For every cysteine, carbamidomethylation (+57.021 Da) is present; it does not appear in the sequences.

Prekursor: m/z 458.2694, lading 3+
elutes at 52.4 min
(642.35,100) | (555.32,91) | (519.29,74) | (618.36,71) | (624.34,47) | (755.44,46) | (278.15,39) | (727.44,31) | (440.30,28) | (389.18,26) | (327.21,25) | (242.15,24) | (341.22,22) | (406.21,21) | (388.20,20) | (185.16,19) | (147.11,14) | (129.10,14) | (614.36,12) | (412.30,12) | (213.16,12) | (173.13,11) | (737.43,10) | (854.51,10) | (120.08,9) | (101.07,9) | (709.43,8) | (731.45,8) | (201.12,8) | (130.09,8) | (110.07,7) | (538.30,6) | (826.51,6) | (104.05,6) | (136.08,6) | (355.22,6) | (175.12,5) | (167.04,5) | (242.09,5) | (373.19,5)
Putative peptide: RVALDSLVLQMK (99%)
Mods: none | Chemical formula: C60H109N17O17S | Mass error: -3.2 ppm | Intensity explained: 95% | Source protein: Probable ATP-dependent RNA helicase DHX34 (DHX34, Q14147) | Residues: 522-533 | Measured neutral mass: 1371.786 Da | Residues the ladder does not order: R1-A3
Identified fragments: Q immonium 101.07, M immonium 104.05, b2-NH3²⁺ 120.08, y1-H2O 129.10, y1-NH3 130.09, y1 147.11, int(SL-CO) 173.13, int(LV-CO) 185.16, int(SL) 201.12, int(LV) 213.16, int(LQ) 242.15, y2 278.15, b3 327.21, int(VLQ) 341.22, int(LQM) 373.19, y3-H2O 388.20, y3-NH3 389.18, y3 406.21, a4 412.30, b4 440.30, y4 519.29, b5-NH3 538.30, b5 555.32, a6 614.36, y5 618.36, b6-H2O 624.34, b6 642.35, a7 727.44, y6 731.45, b7-H2O 737.43, b7 755.44, a8 826.51, b8 854.51

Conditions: The sample comes from Homo sapiens. The sample: strain: HEK293; material: cells; extract: total proteome; method: SILAC labelling; fraction: 08. The peptides come from proteins digested with trypsin. Ion dissociation was performed by HCD.